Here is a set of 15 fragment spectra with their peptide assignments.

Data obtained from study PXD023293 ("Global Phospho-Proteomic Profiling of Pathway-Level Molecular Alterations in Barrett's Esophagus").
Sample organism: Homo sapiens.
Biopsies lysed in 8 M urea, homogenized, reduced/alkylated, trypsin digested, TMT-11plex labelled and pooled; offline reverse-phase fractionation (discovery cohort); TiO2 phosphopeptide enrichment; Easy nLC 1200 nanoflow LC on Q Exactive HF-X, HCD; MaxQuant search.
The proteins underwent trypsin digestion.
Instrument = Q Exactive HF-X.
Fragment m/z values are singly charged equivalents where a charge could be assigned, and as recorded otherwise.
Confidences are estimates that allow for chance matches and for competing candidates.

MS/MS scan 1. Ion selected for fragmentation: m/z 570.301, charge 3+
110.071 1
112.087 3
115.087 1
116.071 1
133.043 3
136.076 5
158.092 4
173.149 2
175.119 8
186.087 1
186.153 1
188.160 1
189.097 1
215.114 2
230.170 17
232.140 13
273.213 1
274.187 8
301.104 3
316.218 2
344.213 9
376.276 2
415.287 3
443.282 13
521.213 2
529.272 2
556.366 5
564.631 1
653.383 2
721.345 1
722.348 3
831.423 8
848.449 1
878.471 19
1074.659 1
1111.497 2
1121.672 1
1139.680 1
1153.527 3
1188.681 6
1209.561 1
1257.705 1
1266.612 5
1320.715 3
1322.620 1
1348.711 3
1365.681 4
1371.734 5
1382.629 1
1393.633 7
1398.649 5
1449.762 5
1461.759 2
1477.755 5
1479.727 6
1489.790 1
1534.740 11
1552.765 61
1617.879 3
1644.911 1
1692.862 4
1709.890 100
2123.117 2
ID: [TMT6plex]-NVIC[Carbamidomethyl]DK[TMT6plex]C[Carbamidomethyl]EGR
Est. probability: 0.99
Explained intensity: 36%; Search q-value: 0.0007; Stretches of unproven order: C4-D5
Explained peaks: 175.12: y1 +R | 232.14: y2 +G | 521.21: y4 +C[Carbamidomethyl]E | 878.47: y5 +K[TMT6plex] | 1153.53: y7 +C[Carbamidomethyl]D | 1266.61: y8 +I | 1365.68: y9 +V | 344.21: b1 +[TMT6plex]-N | 443.28: b2 +V | 556.37: b3 +I | 831.42: b5 +C[Carbamidomethyl]D | 1188.68: b6 +K[TMT6plex] | 1348.71: b7 +C[Carbamidomethyl] | 1477.76: b8 +E | 158.09: y1-NH3 | 215.11: y2-NH3 | 316.22: a1 | 415.29: a2 | 1320.72: a7 | 1449.76: a8 | 564.63: prec-NH3+++ | 112.09: R-NH3 immonium | 133.04: C(cam) immonium | 230.17: tag ion

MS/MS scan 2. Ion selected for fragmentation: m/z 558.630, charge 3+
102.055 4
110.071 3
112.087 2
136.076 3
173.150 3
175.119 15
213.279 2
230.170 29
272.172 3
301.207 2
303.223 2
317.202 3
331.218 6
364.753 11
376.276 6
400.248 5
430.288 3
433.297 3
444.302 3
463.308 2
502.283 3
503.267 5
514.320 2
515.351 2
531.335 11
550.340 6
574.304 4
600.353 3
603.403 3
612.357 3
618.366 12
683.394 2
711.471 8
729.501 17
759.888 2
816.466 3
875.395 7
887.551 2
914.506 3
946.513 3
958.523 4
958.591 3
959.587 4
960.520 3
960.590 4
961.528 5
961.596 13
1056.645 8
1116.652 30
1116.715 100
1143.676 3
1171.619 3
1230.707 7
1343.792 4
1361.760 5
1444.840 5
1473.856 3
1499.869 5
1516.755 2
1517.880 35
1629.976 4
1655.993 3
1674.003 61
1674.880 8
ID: [TMT6plex]-ASDAEGDVAALNRR
Est. probability: 0.90
Explained intensity: 17%; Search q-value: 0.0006; Stretches of unproven order: S2-D3, E5-D7, V8-N12
Explained peaks: 175.12: y1 +R | 331.22: y2 +R | 400.25: y7++ | 1171.62: y11 | 301.21: b1 +[TMT6plex]-A | 503.27: b3 +SD | 574.30: b4 +A | 875.40: b7 +EGD | 612.36: y5-NH3 | 683.39: y6-NH3 | 102.06: E immonium | 112.09: R-NH3 immonium | 230.17: tag ion

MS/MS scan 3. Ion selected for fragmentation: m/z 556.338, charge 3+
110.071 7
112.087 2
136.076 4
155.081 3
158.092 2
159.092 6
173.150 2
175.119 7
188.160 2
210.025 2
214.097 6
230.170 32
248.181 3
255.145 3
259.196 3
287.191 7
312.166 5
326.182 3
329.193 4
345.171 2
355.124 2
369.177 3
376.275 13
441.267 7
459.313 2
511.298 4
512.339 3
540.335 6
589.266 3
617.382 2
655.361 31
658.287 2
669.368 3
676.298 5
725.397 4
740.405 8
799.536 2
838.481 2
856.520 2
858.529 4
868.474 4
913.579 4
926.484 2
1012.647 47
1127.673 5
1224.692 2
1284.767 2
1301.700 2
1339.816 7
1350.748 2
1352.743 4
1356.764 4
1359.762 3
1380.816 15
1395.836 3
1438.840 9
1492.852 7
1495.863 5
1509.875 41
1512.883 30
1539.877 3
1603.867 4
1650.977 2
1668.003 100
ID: [TMT6plex]-GPGVDVNLK[TMT6plex]GPR
Est. probability: 0.99
Explained intensity: 37%; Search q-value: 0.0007; Stretches of unproven order: P2-G3, L8-K9
Explained peaks: 175.12: y1 +R | 329.19: y3 +GP | 799.54: y5 +LK[TMT6plex] | 913.58: y6 +N | 1012.65: y7 +V | 1127.67: y8 +D | 1380.82: y11 +PGV | 287.19: b1 +[TMT6plex]-G | 441.27: b3 +PG | 540.34: b4 +V | 655.36: b5 +D | 868.47: b7 +VN | 1395.84: b10 +LK[TMT6plex]G | 158.09: y1-NH3 | 255.15: y2-NH3 | 312.17: y3-NH3 | 259.20: a1 | 512.34: a4 | 369.18: int PGVD | 112.09: R-NH3 immonium | 230.17: tag ion

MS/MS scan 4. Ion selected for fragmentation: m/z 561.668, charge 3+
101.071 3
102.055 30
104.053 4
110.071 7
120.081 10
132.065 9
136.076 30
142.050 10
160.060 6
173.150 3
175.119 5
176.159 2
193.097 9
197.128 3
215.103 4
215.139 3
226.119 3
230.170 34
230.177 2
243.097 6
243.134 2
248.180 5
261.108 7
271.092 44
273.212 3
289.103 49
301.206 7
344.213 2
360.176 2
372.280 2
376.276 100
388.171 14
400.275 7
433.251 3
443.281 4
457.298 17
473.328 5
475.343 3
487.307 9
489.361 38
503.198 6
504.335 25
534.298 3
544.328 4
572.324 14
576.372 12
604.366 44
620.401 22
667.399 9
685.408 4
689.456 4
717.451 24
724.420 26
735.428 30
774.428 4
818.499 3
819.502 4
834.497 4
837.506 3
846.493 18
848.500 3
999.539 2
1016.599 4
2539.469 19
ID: [TMT6plex]-AVGFLEIGYQK[TMT6plex]
Est. probability: 0.99
Explained intensity: 54%; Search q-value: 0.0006; Stretches of unproven order: none
Explained peaks: 376.28: y1 +K[TMT6plex] | 504.34: y2 +Q | 667.40: y3 +Y | 724.42: y4 +G | 837.51: y5 +I | 301.21: b1 +[TMT6plex]-A | 400.28: b2 +V | 457.30: b3 +G | 604.37: b4 +F | 717.45: b5 +L | 846.49: b6 +E | 1016.60: b8 +IG | 487.31: y2-NH3 | 273.21: a1 | 372.28: a2 | 576.37: a4 | 689.46: a5 | 818.50: a6 | 215.14: int LE-CO | 243.13: int LE | 101.07: Q immonium | 102.06: E immonium | 120.08: F immonium | 136.08: Y immonium | 230.17: tag ion

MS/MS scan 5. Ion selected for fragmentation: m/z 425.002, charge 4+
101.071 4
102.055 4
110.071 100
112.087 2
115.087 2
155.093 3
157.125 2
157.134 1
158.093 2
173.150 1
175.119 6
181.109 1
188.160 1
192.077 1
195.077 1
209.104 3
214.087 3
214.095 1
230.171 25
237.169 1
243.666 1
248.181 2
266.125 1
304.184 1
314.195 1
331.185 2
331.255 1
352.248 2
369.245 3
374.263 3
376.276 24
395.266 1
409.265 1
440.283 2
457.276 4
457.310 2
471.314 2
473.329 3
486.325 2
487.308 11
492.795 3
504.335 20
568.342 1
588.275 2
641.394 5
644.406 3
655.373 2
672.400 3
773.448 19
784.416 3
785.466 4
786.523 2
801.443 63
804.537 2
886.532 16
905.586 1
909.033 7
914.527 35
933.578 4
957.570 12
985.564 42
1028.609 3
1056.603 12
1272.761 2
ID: [TMT6plex]-RAQSELAAHQK[TMT6plex]
Est. probability: 0.99
Explained intensity: 84%; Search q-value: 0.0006; Stretches of unproven order: R1-A2, Q3-S4
Explained peaks: 376.28: y1 +K[TMT6plex] | 504.34: y2 +Q | 641.39: y3 +H | 457.31: b2 +[TMT6plex]-RA | 672.40: b4 +QS | 801.44: b5 +E | 914.53: b6 +L | 985.56: b7 +A | 1056.60: b8 +A | 486.33: y2-H2O | 487.31: y2-NH3 | 440.28: b2-NH3 | 568.34: b3-NH3 | 655.37: b4-NH3 | 784.42: b5-NH3 | 644.41: a4 | 773.45: a5 | 886.53: a6 | 957.57: a7 | 1028.61: a8 | 181.11: int AH-CO | 209.10: int AH | 266.13: int HQ | 101.07: Q immonium | 102.06: E immonium | 110.07: H immonium | 112.09: R-NH3 immonium | 230.17: tag ion

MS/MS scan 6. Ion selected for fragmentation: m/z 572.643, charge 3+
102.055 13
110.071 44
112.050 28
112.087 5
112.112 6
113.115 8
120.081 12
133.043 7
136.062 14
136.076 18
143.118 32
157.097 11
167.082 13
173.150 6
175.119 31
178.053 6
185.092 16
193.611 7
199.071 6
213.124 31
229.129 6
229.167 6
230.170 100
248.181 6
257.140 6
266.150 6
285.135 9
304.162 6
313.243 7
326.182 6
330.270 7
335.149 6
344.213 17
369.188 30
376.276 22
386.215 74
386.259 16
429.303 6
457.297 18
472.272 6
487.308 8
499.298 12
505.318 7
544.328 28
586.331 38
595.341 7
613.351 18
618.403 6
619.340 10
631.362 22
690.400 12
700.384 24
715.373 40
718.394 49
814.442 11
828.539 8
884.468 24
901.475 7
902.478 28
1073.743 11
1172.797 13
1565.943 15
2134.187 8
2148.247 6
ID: [TMT6plex]-NISSSPSVESLPGGR
Est. probability: 0.99
Explained intensity: 60%; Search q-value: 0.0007; Stretches of unproven order: P12-G14
Explained peaks: 175.12: y1 +R | 386.22: y4 +PGG | 193.61: y4++ | 499.30: y5 +L | 586.33: y6 +S | 715.37: y7 +E | 814.44: y8 +V | 901.48: y9 +S | 344.21: b1 +[TMT6plex]-N | 457.30: b2 +I | 544.33: b3 +S | 631.36: b4 +S | 718.39: b5 +S | 902.48: b7 +PS | 369.19: y4-NH3 | 613.35: b4-H2O | 700.38: b5-H2O | 884.47: b7-H2O | 429.30: a2 | 690.40: a5 | 157.10: int SP-CO | 167.08: int SP-H2O | 185.09: int SP | 102.06: E immonium | 112.09: R-NH3 immonium | 230.17: tag ion

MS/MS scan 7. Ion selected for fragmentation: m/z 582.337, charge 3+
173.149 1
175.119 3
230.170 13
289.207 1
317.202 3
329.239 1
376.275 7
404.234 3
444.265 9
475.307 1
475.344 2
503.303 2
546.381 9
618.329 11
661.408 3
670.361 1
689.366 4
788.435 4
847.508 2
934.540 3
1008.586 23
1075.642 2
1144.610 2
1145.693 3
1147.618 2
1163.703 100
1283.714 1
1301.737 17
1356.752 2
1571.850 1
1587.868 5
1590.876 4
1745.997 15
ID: [TMT6plex]-VDPETNK[TMT6plex]NITR
Est. probability: 0.90
Explained intensity: 18%; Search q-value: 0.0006; Stretches of unproven order: P3-E4, T5-N8, I9-T10
Explained peaks: 175.12: y1 +R | 1075.64: y7 | 1301.74: y9 +PE | 329.24: b1 +[TMT6plex]-V | 444.27: b2 +D | 670.36: b4 +PE | 1356.75: b8 | 230.17: tag ion

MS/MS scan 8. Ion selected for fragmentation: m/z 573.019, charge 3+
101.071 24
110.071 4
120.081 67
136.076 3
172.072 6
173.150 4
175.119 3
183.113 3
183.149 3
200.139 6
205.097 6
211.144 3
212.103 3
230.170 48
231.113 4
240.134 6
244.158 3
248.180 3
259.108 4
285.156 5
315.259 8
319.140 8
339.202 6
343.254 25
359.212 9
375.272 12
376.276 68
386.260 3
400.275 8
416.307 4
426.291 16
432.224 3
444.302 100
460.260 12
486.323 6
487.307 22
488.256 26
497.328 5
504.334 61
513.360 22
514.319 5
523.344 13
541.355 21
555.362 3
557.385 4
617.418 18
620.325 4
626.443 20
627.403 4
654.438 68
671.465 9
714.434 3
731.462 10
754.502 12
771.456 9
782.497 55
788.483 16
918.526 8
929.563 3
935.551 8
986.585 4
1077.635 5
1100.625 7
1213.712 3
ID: [TMT6plex]-LTPLQFGNLQK[TMT6plex]
Est. probability: 0.99
Explained intensity: 84%; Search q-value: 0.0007; Stretches of unproven order: none
Explained peaks: 376.28: y1 +K[TMT6plex] | 504.33: y2 +Q | 617.42: y3 +L | 731.46: y4 +N | 788.48: y5 +G | 935.55: y6 +F | 343.25: b1 +[TMT6plex]-L | 444.30: b2 +T | 541.36: b3 +P | 654.44: b4 +L | 782.50: b5 +Q | 929.56: b6 +F | 986.59: b7 +G | 1100.63: b8 +N | 1213.71: b9 +L | 486.32: y2-H2O | 487.31: y2-NH3 | 244.16: y2-NH3++ | 714.43: y4-NH3 | 771.46: y5-NH3 | 918.53: y6-NH3 | 426.29: b2-H2O | 523.34: b3-H2O | 315.26: a1 | 416.31: a2 | 513.36: a3 | 626.44: a4 | 754.50: a5 | 172.07: int GN | 183.15: int PL-CO | 205.10: int FG | 211.14: int PL | 285.16: int GNL | 319.14: int FGN | 339.20: int PLQ | 432.22: int FGNL | 101.07: Q immonium | 120.08: F immonium | 230.17: tag ion

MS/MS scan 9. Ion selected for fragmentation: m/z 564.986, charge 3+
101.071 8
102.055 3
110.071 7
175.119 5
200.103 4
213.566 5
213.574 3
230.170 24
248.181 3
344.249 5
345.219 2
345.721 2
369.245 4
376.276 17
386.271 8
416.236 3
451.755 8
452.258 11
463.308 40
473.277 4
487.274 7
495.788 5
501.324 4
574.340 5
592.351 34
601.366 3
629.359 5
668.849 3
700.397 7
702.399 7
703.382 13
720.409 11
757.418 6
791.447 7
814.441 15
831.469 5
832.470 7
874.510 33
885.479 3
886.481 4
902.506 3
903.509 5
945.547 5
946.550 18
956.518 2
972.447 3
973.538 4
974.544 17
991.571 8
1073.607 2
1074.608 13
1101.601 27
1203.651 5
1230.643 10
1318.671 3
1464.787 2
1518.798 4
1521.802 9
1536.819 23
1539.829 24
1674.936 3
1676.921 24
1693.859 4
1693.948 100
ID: [TMT6plex]-RPYAGGAAQESK[TMT6plex]
Est. probability: 0.99
Explained intensity: 49%; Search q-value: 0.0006; Stretches of unproven order: P2-G6
Explained peaks: 376.28: y1 +K[TMT6plex] | 463.31: y2 +S | 592.35: y3 +E | 720.41: y4 +Q | 791.45: y5 +A | 386.27: b1 +[TMT6plex]-R | 831.47: b6 | 416.24: b6++ | 902.51: b7 +A | 451.76: b7++ | 973.54: b8 +A | 487.27: b8++ | 1101.60: b9 +Q | 1230.64: b10 +E | 574.34: y3-H2O | 702.40: y4-H2O | 703.38: y4-NH3 | 629.36: b3-NH3 | 700.40: b4-NH3 | 757.42: b5-NH3 | 814.44: b6-NH3 | 885.48: b7-NH3 | 956.52: b8-NH3 | 874.51: a7 | 945.55: a8 | 1073.61: a9 | 200.10: int GAA | 101.07: Q immonium | 102.06: E immonium | 230.17: tag ion

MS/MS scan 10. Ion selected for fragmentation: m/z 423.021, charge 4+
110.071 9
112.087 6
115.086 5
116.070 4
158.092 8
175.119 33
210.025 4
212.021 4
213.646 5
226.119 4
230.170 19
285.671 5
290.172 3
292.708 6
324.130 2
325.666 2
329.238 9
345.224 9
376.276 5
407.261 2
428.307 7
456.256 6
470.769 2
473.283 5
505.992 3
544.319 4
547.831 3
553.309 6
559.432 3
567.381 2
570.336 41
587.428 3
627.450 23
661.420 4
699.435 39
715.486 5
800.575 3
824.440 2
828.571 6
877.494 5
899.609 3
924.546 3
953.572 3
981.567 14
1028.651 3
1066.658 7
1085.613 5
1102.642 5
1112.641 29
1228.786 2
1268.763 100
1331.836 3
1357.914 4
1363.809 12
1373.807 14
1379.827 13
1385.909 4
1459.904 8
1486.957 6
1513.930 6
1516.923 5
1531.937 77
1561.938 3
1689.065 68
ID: [TMT6plex]-K[TMT6plex]QLAEK[TMT6plex]ER
Est. probability: 0.90
Explained intensity: 25%; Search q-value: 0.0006; Stretches of unproven order: none
Explained peaks: 175.12: y1 +R | 661.42: y3 +K[TMT6plex]E | 1102.64: y7 | 587.43: b1 +[TMT6plex]-K[TMT6plex] | 715.49: b2 +Q | 828.57: b3 +L | 899.61: b4 +A | 1028.65: b5 +E | 1385.91: b6 +K[TMT6plex] | 158.09: y1-NH3 | 1085.61: y7-NH3 | 559.43: a1 | 800.58: a3 | 1357.91: a6 | 1689.07: prec | 112.09: R-NH3 immonium | 230.17: tag ion

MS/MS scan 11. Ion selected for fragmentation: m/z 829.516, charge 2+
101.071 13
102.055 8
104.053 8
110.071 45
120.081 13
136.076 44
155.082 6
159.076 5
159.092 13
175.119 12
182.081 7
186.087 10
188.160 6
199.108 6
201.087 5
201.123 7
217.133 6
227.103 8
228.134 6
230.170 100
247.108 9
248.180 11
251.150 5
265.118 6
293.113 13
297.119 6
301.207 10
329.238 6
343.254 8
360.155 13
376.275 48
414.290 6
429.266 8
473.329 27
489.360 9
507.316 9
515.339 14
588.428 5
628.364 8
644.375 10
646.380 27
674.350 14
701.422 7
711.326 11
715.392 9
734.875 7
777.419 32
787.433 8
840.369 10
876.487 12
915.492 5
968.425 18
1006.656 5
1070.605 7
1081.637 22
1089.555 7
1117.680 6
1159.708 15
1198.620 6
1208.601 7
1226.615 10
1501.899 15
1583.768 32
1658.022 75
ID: [TMT6plex]-AQAQSILEVLK[TMT6plex]
Est. probability: 0.90
Explained intensity: 32%; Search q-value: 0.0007; Stretches of unproven order: A3-Q4, I6-E8
Explained peaks: 376.28: y1 +K[TMT6plex] | 489.36: y2 +L | 588.43: y3 +V | 301.21: b1 +[TMT6plex]-A | 429.27: b2 +Q | 628.36: b4 +AQ | 715.39: b5 +S | 1070.61: b8 +ILE | 1658.02: prec | 101.07: Q immonium | 102.06: E immonium | 230.17: tag ion

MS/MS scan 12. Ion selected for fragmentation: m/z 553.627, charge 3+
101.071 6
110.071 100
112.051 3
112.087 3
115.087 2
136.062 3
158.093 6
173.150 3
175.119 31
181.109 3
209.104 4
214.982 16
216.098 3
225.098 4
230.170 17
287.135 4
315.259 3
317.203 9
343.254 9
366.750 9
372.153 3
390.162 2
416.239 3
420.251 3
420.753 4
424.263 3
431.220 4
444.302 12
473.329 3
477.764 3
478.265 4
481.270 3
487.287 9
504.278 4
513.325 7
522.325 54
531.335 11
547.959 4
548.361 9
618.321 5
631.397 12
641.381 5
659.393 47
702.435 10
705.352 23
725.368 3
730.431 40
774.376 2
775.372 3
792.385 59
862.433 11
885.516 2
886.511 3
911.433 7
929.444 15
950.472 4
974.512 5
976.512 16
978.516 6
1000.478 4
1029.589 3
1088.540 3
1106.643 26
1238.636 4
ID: [TMT6plex]-LTSQAHSSNTVER
Est. probability: 0.99
Explained intensity: 66%; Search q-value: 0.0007; Stretches of unproven order: T10-E12
Explained peaks: 175.12: y1 +R | 504.28: y4 +TVE | 618.32: y5 +N | 705.35: y6 +S | 792.39: y7 +S | 929.44: y8 +H | 1000.48: y9 +A | 343.25: b1 +[TMT6plex]-L | 444.30: b2 +T | 531.34: b3 +S | 659.39: b4 +Q | 730.43: b5 +A | 477.76: b7++ +HS | 158.09: y1-NH3 | 287.14: y2-NH3 | 774.38: y7-H2O | 911.43: y8-H2O | 513.33: b3-H2O | 641.38: b4-H2O | 1238.64: b10-H2O | 315.26: a1 | 631.40: a4 | 702.44: a5 | 181.11: int AH-CO | 209.10: int AH | 216.10: int SQ | 225.10: int HS | 390.16: int SSNT | 101.07: Q immonium | 110.07: H immonium | 112.09: R-NH3 immonium | 230.17: tag ion

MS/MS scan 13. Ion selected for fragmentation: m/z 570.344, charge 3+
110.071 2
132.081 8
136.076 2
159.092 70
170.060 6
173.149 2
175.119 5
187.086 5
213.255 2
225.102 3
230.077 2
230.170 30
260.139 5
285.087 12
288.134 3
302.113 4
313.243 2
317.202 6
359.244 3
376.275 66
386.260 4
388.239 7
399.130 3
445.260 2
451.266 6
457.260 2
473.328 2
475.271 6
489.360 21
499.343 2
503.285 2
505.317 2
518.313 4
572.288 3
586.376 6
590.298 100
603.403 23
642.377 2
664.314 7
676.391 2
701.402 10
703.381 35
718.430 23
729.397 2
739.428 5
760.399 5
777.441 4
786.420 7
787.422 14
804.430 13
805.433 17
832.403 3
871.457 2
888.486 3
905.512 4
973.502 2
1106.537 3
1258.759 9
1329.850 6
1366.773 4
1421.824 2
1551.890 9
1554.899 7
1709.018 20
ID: [TMT6plex]-LC[Carbamidomethyl]LAVK[TMT6plex]DYIR
Est. probability: 0.90
Explained intensity: 12%; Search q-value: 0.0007; Stretches of unproven order: L3-D7
Explained peaks: 175.12: y1 +R | 451.27: y3 +YI | 1366.77: y9 | 503.29: b2 +[TMT6plex]-LC[Carbamidomethyl] | 1258.76: b7 | 1421.82: b8 +Y | 1709.02: prec | 136.08: Y immonium | 230.17: tag ion

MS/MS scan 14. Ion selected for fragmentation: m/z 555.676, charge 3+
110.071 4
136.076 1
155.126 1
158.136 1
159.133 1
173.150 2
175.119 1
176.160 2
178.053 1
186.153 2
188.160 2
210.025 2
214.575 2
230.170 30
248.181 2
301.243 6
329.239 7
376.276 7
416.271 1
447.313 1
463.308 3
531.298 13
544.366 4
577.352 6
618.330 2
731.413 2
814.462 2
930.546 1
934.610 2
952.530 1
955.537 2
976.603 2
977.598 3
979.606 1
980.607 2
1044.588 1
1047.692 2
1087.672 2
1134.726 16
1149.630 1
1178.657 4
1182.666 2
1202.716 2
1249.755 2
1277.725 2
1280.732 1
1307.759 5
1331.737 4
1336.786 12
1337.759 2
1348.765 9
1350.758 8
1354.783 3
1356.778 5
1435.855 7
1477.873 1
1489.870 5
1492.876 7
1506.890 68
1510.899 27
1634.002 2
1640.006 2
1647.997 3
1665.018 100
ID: [TMT6plex]-VSDSLK[TMT6plex]NSK[TMT6plex]
Est. probability: 0.99
Explained intensity: 50%; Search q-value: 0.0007; Stretches of unproven order: none
Explained peaks: 376.28: y1 +K[TMT6plex] | 463.31: y2 +S | 577.35: y3 +N | 934.61: y4 +K[TMT6plex] | 1047.69: y5 +L | 1134.73: y6 +S | 1249.76: y7 +D | 1336.79: y8 +S | 329.24: b1 +[TMT6plex]-V | 416.27: b2 +S | 531.30: b3 +D | 618.33: b4 +S | 731.41: b5 +L | 1202.72: b7 +K[TMT6plex]N | 301.24: a1 | 1665.02: prec | 230.17: tag ion

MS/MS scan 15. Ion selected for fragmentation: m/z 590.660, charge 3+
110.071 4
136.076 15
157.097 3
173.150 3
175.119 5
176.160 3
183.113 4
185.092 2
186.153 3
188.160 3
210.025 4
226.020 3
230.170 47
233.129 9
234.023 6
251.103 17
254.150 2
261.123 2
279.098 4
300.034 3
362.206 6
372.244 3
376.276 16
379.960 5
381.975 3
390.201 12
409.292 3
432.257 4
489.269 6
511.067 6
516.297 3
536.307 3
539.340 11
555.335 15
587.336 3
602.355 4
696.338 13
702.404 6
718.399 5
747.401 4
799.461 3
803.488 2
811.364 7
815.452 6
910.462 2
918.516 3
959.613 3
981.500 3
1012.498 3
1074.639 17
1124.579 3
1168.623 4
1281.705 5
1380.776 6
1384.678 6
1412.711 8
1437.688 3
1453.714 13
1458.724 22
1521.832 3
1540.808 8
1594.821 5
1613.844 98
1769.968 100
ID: [TMT6plex]-C[Carbamidomethyl]VLK[TMT6plex]DC[Carbamidomethyl]C[Carbamidomethyl]K[TMT6plex]
Est. probability: 0.99
Explained intensity: 41%; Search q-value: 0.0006; Stretches of unproven order: none
Explained peaks: 376.28: y1 +K[TMT6plex] | 536.31: y2 +C[Carbamidomethyl] | 696.34: y3 +C[Carbamidomethyl] | 811.36: y4 +D | 1168.62: y5 +K[TMT6plex] | 1281.71: y6 +L | 1380.78: y7 +V | 390.20: b1 +[TMT6plex]-C[Carbamidomethyl] | 489.27: b2 +V | 602.36: b3 +L | 959.61: b4 +K[TMT6plex] | 1074.64: b5 +D | 362.21: a1 | 1769.97: prec | 230.17: tag ion